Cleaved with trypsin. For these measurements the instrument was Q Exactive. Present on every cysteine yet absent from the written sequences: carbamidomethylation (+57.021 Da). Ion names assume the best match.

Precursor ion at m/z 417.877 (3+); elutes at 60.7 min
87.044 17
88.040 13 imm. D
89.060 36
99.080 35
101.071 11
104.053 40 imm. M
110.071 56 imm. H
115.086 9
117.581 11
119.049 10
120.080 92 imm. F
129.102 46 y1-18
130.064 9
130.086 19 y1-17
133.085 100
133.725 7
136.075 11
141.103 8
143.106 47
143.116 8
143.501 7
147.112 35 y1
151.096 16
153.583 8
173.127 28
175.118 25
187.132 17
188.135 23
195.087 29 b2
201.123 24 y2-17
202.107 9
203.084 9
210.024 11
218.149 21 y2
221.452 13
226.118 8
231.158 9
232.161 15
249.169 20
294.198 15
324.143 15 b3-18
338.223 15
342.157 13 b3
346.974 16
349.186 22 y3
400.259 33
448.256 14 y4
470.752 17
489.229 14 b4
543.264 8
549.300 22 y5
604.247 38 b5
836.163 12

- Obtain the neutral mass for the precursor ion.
  Subtract 1.00728 from the m/z and multiply the result by 3: 1250.609 Da.

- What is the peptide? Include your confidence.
  * HGFFDVTVMAK - 0.99